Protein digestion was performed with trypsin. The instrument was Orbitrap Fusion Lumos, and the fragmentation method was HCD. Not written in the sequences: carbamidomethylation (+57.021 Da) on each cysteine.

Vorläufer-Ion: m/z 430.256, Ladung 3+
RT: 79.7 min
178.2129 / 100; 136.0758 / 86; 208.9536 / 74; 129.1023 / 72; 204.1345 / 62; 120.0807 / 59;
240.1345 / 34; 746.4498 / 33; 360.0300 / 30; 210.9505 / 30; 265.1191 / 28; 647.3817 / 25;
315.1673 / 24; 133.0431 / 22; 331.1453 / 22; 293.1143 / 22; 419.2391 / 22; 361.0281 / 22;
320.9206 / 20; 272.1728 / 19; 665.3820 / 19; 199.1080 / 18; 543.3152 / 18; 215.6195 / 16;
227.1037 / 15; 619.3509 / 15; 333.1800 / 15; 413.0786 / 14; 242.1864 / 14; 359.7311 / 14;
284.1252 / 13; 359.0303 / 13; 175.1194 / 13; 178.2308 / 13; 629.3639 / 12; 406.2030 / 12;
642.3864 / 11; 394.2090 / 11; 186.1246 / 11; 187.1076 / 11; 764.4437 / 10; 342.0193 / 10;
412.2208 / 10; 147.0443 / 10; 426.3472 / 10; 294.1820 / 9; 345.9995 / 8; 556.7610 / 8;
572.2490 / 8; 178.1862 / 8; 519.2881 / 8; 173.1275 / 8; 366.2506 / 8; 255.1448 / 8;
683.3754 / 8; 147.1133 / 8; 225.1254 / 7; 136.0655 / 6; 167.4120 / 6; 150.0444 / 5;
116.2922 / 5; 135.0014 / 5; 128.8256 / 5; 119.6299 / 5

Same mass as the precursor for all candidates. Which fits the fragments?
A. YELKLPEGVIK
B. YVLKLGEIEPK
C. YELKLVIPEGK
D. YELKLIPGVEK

Answer: C
In terms of matched b and y ions, the counts are 5 for A, 2 for B, 10 for C and 5 for D.

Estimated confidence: 99%
Annotation: 129.1023 = y1-H2O | 136.0758 = immonium Y | 147.1133 = y1 | 186.1246 = y2-H2O | 187.1076 = y2-NH3 | 204.1345 = y2 | 215.6195 = y4²⁺ | 265.1191 = a2 | 284.1252 = int(PEG) | 293.1143 = b2 | 315.1673 = y3-H2O | 333.1800 = y3 | 406.2030 = b3 | 412.2208 = y4-H2O | 543.3152 = y5 | 629.3639 = b5-H2O | 642.3864 = y6 | 647.3817 = b5 | 746.4498 = b6